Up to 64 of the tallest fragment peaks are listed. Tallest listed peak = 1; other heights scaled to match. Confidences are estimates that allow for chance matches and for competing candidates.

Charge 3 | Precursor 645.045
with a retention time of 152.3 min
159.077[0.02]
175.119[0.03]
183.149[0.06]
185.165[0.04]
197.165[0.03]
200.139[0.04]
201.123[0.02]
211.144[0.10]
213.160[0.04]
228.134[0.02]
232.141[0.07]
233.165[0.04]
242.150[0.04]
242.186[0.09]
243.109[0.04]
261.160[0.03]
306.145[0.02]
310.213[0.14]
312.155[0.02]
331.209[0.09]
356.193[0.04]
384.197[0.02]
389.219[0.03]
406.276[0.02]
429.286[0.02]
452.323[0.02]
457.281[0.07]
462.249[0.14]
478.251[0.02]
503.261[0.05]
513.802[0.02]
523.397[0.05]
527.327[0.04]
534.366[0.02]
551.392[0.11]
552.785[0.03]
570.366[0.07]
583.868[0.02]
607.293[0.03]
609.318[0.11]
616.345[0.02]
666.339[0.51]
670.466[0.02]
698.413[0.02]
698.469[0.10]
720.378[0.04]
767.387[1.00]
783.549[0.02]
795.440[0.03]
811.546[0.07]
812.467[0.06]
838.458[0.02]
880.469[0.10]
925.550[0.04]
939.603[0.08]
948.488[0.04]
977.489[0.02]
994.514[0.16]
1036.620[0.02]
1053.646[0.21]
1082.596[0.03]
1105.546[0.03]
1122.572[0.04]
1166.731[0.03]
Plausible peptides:
- KIPLVFLQNITGFMVGR - 0.99
PTMs: none
Theoretical neutral mass: 1932.1019 Da
Share of listed intensity explained: 87%
Bond coverage: 13 of 16
Source protein: Probable methylcrotonoyl-CoA carboxylase beta chain, mitochondrial (Mccc2, Q9V9A7)
Residues: 410-426
Neutral mass: 1932.113 Da
Stretches of unproven order: K1-I2, P3-L4, F6-L7
Ions assigned:
int(TG) 159.08
y1 175.12
int(IP-CO) 183.15
int(LV-CO) 185.17
int(NI-CO) 200.14
int(IP) 211.14
int(LV) 213.16
int(NI) 228.13
y2 232.14
int(FL-CO) 233.17
int(LQ) 242.15
b2 242.19
int(QN) 243.11
int(FL) 261.16
int(TGF) 306.15
int(PLV) 310.21
y3 331.21
int(LQN) 356.19
y7(2+) 384.20
int(FLQ) 389.22
b7(2+) 406.28
b4 452.32
int(PLVF) 457.28
y4 462.25
int(FLQN) 503.26
a5 523.40
b9(2+) 527.33
b5-NH3 534.37
b5 551.39
y10-H2O(2+) 552.79
int(PLVFL) 570.37
b10(2+) 583.87
y5 609.32
y6 666.34
y7 767.39
a7 783.55
b7 811.55
y8 880.47
b8 939.60
y9-NH3 977.49
y9 994.51
b9-NH3 1036.62
b9 1053.65
y10-NH3 1105.55
y10 1122.57
b10 1166.73

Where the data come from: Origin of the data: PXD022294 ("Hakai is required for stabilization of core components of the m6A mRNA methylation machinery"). The sample originates from Drosophila melanogaster. Recorded for this sample: strain: S2R+; material: cells; silac mix: Hakai knockdown (heavy) vs lacZ control knockdown (light), forward. enzyme=trypsin. Acquisition: HCD on Q Exactive Plus.